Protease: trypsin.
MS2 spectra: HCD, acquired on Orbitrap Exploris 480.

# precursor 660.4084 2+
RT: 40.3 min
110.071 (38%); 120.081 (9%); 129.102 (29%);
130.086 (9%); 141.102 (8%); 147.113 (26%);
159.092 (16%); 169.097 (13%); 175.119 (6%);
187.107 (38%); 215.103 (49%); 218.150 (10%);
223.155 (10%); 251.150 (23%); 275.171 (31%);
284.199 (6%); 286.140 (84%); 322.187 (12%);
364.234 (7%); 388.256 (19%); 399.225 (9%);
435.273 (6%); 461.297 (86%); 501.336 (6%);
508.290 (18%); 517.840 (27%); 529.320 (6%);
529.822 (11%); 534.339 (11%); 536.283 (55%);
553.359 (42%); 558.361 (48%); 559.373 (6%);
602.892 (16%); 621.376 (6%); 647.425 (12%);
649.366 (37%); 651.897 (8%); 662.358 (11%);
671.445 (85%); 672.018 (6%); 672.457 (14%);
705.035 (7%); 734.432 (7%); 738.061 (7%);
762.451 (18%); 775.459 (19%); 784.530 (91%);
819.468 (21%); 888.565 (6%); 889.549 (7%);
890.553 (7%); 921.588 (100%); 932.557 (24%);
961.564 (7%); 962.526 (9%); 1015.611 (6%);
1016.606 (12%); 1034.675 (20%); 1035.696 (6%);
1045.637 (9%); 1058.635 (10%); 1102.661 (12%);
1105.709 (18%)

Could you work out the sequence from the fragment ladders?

Charge 2+ and m/z 660.4084 put the neutral mass of the precursor at 1318.802 Da.

y ladder, read from the C-terminal end, beginning with water plus a proton (19.018):
y1 147.113: +128.095 = K
y2 218.150: +71.037 = A
y3 275.171: +57.021 = G
y4 388.256: +113.085 = L/I
y5 501.336: +113.080 = L/I
y6 558.361: +57.025 = G
y7 671.445: +113.084 = L/I
y8 784.530: +113.085 = L/I
y9 921.588: +137.058 = H
y10 1034.675: +113.087 = L/I
y11 1105.709: +71.034 = A
What is left from the last y ion to MH+: 214.10 = maybe D + V; order not shown

b-ion series, N-terminus onward, starting at 1.007 (a proton):
b2 215.103: +214.096 = maybe D + V; order not shown
b3 286.140: +71.037 = A
b4 399.225: +113.085 = L/I
b5 536.283: +137.058 = H
b6 649.366: +113.083 = L/I
b7 762.451: +113.085 = L/I
b8 819.468: +57.017 = G
b9 932.557: +113.089 = L/I
b10 1045.637: +113.080 = L/I
b11 1102.661: +57.024 = G
From: last b ion; to: whole peptide (MH+ - H2O); difference: 199.14 = maybe A + K; order not shown

Reading, N- to C-terminus: <214.096>ALHLLGLLGAK (unresolved stretches are given as masses). Read L as L or I.

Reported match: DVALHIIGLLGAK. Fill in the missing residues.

The gap of 214.096 is DV, calculated 214.095.
Peptide mass: 1318.797 Da (calculated).

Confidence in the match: 99%
Assigned peaks:
* 147.113 = y1
* 218.150 = y2
* 275.171 = y3
* 388.256 = y4
* 501.336 = y5
* 558.361 = y6
* 671.445 = y7
* 784.530 = y8
* 921.588 = y9
* 461.297 = y9++
* 1034.675 = y10
* 517.840 = y10++
* 1105.709 = y11
* 553.359 = y11++
* 602.892 = y12++
* 215.103 = b2
* 286.140 = b3
* 399.225 = b4
* 536.283 = b5
* 649.366 = b6
* 762.451 = b7
* 819.468 = b8
* 932.557 = b9
* 1045.637 = b10
* 1102.661 = b11
* 129.102 = y1-H2O
* 130.086 = y1-NH3
* 187.107 = a2
* 508.290 = a5
* 621.376 = a6
* 651.897 = p-NH3++
* 223.155 = int LH-CO
* 251.150 = int LH
* 322.187 = int ALH
* 364.234 = int LHI
* 435.273 = int ALHI
* 110.071 = imm H